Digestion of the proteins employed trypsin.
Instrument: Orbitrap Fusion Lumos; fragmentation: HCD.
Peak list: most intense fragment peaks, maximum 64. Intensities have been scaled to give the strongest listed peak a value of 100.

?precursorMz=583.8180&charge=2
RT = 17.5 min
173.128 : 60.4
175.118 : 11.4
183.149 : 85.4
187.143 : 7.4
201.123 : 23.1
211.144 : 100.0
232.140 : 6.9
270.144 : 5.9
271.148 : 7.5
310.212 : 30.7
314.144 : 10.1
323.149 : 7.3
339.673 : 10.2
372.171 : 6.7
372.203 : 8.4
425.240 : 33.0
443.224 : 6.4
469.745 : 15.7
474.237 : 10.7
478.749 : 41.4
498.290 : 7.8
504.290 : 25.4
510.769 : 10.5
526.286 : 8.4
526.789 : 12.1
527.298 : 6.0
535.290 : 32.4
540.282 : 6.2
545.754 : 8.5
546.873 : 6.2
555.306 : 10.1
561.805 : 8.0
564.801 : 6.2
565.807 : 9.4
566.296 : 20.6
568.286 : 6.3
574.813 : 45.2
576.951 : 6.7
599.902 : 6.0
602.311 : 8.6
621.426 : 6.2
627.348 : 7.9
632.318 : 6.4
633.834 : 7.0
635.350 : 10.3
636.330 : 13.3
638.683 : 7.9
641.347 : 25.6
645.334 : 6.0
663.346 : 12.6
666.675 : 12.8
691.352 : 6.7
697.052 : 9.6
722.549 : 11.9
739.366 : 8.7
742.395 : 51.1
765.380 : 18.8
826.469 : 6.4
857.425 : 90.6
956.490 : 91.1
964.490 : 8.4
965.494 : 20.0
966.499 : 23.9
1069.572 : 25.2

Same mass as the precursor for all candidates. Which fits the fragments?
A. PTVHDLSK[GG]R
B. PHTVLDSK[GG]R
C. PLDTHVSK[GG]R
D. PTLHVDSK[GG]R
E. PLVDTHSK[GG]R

Choice E (PLVDTHSK[GG]R).

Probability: 0.99
Fragment ions: 211.144 = b2; 956.490 = y7; 857.425 = y6; 183.149 = a2; 742.395 = y5; 574.813 = precursor-H2O++; 478.749 = y7++; 425.240 = b4; 535.290 = y8++; 310.212 = b3; 641.347 = y4; 504.290 = y3; 1069.572 = y8; 469.745 = y7-H2O++; 663.346 = b6; 175.118 = y1; 635.350 = a6; 526.286 = b5; 498.290 = a5; 568.286 = THSK[GG] internal; 645.334 = b6-H2O